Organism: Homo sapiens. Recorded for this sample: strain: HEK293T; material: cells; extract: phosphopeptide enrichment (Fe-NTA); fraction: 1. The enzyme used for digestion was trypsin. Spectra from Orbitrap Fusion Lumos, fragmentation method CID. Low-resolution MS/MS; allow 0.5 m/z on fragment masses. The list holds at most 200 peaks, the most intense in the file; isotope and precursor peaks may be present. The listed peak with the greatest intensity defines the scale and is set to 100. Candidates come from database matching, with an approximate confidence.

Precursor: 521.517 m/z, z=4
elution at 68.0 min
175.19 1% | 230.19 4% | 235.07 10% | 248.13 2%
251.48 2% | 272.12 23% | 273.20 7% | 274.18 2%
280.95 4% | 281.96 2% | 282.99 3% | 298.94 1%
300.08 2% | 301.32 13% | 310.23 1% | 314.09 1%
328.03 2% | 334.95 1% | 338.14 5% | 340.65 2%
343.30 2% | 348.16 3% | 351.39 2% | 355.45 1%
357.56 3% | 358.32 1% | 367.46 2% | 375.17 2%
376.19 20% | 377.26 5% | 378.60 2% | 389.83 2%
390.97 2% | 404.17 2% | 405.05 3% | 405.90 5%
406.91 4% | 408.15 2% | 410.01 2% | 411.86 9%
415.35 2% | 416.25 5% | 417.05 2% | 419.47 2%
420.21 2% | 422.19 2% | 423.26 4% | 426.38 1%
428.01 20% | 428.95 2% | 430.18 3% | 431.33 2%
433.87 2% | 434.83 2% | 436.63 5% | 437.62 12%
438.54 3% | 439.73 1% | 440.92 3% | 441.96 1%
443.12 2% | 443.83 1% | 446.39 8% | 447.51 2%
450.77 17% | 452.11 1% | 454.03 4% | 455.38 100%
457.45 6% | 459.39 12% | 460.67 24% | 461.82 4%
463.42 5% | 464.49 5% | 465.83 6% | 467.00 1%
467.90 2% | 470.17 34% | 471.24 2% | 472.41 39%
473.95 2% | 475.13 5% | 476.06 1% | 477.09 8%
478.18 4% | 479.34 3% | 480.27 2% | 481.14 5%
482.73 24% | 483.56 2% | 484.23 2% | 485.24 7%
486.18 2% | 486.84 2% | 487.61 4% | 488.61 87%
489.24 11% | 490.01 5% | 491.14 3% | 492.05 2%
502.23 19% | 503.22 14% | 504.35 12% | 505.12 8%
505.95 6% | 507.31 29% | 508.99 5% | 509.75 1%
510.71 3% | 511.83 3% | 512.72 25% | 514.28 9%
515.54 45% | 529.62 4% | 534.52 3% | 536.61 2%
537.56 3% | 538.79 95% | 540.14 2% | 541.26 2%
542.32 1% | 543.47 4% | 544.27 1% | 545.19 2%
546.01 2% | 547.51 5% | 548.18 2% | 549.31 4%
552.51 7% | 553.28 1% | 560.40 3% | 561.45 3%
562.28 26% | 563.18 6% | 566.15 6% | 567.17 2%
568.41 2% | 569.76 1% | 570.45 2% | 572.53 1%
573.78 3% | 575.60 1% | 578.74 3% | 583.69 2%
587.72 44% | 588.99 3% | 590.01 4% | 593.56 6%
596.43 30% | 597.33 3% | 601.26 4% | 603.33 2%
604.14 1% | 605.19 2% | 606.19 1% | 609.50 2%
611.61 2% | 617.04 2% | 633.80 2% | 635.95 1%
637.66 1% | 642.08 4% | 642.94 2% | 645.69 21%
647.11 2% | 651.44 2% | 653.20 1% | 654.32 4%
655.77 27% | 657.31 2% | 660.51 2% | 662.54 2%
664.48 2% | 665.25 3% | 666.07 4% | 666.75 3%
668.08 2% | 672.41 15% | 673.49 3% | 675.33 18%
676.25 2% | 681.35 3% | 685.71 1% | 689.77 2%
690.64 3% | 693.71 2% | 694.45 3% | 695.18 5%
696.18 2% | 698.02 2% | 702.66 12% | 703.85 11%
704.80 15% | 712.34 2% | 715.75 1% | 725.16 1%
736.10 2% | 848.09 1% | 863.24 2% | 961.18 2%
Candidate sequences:
1. (tmt)-ESGGS(ph)GFRSPHLWK(tmt): 65%
2. (tmt)-ESGGSGFRS(ph)PHLWK(tmt): 30%
The site of the modification is ambiguous.
From protein: Tyrosine-protein kinase ABL1 (ABL1, P00519) | Residues: 675-688 | Taxon: Homo sapiens
Interpreted peaks for the leading candidate:
y1	376.19
y1 iso1	377.26
y5++	455.38
b11+++	470.17
b9-H3PO4++	538.79
y2	562.28
y2 iso1	563.18
b9++	587.72
b11-H3PO4++	655.77
y3	675.33
y3 iso1	676.25
b11++	704.80